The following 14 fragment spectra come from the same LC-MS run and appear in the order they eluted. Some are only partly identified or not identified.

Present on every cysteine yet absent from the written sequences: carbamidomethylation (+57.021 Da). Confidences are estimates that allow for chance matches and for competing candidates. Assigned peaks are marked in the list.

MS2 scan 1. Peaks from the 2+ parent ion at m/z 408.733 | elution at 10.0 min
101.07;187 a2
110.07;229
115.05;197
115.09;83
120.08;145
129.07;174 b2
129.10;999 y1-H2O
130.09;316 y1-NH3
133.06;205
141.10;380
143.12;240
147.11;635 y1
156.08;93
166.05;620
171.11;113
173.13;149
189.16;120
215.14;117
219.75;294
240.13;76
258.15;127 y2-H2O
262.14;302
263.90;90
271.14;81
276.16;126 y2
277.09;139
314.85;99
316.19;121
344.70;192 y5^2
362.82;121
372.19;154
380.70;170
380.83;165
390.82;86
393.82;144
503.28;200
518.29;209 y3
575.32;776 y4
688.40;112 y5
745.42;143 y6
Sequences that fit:
  AGLGK(+114.04)EK [confident]
PTMs: a diglycine remnant of ubiquitin on K5 | Species: Homo sapiens

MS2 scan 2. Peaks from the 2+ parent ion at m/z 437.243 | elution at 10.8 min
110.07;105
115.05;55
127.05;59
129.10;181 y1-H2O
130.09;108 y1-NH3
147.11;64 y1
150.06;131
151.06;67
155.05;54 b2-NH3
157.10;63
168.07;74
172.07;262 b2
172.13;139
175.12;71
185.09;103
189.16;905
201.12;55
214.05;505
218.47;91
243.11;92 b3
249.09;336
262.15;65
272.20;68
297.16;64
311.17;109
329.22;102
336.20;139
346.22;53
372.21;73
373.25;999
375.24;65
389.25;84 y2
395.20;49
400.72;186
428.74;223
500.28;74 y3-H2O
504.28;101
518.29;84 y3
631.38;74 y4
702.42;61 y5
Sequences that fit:
  GNALEK(+114.04)K [probable]
PTMs: a diglycine remnant of ubiquitin on K6 | Species: Homo sapiens

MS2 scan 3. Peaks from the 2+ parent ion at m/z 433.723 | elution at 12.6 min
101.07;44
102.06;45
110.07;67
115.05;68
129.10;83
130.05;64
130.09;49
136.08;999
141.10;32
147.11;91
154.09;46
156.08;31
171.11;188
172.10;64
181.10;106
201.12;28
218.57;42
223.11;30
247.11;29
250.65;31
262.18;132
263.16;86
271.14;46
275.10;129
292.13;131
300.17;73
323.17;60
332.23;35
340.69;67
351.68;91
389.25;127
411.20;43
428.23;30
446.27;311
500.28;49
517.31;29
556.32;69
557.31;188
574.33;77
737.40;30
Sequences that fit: no confident match

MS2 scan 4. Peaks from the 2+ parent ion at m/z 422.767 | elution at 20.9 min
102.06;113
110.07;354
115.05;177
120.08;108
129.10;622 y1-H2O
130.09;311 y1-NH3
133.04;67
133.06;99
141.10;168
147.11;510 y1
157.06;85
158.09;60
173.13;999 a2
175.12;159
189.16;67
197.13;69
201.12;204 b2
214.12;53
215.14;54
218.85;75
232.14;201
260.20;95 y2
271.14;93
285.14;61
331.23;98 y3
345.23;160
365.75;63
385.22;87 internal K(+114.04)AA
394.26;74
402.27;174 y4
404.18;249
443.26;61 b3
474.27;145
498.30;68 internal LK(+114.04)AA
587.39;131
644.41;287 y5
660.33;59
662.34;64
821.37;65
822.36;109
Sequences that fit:
  SLK(+114.04)AALK [possible]
  SIK(+114.04)AAIK [possible]

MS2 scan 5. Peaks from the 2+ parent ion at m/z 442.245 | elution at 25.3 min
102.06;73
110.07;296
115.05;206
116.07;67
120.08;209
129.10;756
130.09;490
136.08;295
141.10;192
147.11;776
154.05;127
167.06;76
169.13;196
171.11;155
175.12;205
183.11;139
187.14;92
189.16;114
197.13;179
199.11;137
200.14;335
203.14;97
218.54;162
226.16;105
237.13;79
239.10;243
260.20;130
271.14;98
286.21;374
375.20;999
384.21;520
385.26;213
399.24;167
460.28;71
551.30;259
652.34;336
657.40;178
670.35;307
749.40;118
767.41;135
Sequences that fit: not identified

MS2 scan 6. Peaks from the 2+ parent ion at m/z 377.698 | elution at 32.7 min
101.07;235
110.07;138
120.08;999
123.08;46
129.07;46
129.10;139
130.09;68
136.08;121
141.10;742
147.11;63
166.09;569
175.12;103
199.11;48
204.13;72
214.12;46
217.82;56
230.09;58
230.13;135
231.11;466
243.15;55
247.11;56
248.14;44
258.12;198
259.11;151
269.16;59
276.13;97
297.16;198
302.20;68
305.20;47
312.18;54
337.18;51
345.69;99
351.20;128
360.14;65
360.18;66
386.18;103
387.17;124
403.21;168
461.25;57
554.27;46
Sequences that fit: no reliable match

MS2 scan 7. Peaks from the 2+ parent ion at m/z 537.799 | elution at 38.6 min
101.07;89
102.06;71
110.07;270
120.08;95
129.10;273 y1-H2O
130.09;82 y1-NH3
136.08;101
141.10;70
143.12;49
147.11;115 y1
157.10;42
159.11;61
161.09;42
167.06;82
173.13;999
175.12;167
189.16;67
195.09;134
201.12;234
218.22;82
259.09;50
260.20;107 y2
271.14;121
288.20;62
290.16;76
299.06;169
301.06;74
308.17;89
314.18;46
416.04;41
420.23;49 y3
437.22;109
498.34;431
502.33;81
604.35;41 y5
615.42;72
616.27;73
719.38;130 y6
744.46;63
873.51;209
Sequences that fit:
  LK(+114.04)DIACLK [probable]
PTMs: a diglycine remnant of ubiquitin on K2

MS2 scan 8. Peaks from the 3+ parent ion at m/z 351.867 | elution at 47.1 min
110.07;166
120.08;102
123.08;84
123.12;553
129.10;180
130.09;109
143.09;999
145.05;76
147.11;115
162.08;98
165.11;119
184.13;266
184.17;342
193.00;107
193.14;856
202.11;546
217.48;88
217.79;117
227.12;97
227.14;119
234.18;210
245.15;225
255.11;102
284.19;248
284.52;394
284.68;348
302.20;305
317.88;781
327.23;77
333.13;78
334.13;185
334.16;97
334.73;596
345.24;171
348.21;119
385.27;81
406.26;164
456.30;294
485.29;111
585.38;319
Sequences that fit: none found

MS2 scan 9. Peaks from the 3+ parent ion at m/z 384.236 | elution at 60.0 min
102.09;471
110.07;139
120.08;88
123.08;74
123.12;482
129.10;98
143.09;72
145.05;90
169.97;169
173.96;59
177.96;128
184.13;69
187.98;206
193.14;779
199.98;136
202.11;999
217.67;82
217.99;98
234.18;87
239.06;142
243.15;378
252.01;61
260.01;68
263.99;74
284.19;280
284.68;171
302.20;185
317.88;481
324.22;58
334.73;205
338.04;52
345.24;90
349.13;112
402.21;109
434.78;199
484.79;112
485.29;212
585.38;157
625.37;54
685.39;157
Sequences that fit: unknown

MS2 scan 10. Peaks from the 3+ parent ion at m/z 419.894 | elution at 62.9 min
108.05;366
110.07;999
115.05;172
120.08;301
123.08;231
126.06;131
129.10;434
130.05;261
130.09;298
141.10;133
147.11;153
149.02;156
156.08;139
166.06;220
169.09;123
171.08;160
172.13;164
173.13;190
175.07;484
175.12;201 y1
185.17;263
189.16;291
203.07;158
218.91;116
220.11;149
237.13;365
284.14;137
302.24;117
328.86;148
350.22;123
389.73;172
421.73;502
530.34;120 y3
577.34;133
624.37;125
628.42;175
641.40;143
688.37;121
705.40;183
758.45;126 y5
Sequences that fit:
  ESPWEVLK(+114.04)R [unlikely]
  EWPSNLDLRK [unlikely]

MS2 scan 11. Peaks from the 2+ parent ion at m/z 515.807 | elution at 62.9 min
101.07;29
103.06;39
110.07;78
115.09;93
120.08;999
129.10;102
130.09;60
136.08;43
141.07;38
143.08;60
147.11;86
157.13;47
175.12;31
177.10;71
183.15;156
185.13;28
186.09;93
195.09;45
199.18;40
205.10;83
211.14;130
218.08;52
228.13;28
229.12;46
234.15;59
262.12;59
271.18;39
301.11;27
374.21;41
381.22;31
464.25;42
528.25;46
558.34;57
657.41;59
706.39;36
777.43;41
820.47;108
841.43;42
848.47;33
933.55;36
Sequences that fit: no confident match

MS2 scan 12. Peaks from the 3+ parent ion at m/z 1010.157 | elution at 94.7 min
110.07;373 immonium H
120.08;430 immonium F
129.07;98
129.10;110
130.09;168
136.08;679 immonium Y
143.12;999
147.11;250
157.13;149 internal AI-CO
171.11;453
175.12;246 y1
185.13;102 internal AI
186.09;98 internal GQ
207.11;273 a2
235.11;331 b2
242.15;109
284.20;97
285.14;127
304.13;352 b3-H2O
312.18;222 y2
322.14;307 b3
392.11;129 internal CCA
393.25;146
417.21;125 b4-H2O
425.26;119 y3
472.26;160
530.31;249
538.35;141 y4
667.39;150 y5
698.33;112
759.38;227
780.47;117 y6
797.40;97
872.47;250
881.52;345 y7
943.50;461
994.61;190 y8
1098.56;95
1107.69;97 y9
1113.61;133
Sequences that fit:
  YASLYFCCAIEGQDNELITLELIHR [probable]
PTMs: only the fixed ones | Species: Homo sapiens

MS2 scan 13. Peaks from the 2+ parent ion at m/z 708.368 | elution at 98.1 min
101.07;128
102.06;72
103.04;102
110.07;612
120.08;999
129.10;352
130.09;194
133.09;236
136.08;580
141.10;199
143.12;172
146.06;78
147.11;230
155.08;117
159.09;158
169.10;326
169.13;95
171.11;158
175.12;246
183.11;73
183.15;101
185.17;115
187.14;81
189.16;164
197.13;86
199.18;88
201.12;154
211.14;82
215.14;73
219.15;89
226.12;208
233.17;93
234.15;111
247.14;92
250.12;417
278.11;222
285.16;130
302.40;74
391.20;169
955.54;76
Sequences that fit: no reliable match

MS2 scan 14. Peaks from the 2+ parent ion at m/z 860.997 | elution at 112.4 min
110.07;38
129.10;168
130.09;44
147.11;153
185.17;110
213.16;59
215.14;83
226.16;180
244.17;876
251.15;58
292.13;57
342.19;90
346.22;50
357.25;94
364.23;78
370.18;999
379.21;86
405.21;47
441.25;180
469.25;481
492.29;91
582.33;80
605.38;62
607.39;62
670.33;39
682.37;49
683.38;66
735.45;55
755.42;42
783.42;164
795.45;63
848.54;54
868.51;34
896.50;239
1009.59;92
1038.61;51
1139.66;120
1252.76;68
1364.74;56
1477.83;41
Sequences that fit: no peptide assigned

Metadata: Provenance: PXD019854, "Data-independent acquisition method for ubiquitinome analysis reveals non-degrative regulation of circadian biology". Sample species: Homo sapiens. Sample details: strain: U2OS; material: cells; treatment: MG132 (proteasome inhibitor); dose: 10 µM; time: 4 h; medium: DMEM with 10% fetal bovine serum; extract: diGly (K-ε-GG) antibody enrichment; fraction: pool P1. Protein digestion was performed with trypsin. Measured on Q Exactive (HCD).